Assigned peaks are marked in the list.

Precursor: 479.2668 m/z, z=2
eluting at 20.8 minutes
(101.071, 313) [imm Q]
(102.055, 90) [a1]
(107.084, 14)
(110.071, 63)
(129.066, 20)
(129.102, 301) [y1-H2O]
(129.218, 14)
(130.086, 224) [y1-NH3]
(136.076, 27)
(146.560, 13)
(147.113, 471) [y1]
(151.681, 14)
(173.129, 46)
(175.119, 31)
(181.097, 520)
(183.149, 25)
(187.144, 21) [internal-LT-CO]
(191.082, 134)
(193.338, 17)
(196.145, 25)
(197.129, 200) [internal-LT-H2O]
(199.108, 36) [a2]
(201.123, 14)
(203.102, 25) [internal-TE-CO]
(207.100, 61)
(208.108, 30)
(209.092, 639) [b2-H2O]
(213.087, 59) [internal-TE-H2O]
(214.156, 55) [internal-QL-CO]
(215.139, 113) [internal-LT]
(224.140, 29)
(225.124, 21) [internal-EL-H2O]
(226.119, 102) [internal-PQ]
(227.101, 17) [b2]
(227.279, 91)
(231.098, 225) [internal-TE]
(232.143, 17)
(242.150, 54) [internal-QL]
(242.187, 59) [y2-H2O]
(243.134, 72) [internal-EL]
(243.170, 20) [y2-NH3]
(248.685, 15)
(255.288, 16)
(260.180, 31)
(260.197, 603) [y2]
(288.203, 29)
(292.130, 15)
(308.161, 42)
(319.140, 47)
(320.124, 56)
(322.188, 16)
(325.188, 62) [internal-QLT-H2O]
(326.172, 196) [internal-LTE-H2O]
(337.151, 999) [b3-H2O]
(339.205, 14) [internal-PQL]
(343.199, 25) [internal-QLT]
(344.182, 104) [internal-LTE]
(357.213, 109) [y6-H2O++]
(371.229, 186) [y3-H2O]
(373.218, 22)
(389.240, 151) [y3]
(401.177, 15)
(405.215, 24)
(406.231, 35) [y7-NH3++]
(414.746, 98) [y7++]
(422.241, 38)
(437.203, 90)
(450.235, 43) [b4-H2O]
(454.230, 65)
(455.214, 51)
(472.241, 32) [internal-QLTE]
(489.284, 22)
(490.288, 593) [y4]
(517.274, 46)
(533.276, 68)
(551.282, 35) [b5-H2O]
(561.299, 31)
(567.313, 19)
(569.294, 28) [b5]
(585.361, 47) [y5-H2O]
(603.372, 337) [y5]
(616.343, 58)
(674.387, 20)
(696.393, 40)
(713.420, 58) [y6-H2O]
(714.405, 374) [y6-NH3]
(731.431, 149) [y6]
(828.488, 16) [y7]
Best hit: EPQLTELK (confident)
PTMs: none; Elemental formula: C42H72N10O15; Intensity explained: 78%; Cleavages seen: 7 of 7; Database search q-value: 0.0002; Residues whose order the peaks leave open: none

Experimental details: Digested with trypsin. The fragments were produced by HCD.